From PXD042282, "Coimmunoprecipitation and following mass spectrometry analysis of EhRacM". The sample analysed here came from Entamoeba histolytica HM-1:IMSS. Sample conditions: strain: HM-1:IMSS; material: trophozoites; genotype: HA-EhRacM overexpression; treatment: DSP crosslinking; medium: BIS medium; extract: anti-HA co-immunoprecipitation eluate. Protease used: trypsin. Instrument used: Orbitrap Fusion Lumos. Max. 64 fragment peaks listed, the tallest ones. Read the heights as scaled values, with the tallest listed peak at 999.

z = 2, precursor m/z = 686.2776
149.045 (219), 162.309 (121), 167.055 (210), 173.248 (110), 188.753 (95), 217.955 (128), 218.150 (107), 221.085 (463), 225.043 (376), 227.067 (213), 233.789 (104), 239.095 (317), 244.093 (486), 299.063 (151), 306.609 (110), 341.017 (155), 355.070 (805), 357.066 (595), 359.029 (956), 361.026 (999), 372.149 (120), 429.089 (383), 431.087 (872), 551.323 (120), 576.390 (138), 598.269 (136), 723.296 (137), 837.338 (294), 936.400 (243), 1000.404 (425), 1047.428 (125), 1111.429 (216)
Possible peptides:
1. DQQYNDEM(ox)NAK [confident, 99%]
Elemental formula: C54H82N16O24S; Theoretical neutral mass: 1370.5409 Da; Precursor mass error: -0.2 ppm; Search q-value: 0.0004; Protein match: Variant sh3 domain containing protein (EHI_054800, C4M2J9); Position in protein: 168-178; Species: Entamoeba histolytica; Measured neutral mass: 1370.541 Da
Fragment annotation:
218.150 y2+
227.067 b2-NH3+
244.093 b2+
372.149 b3+
723.296 y6+
837.338 y7+
936.400 y8-CH4SO+
1000.404 y8+
1111.429 y9-NH3+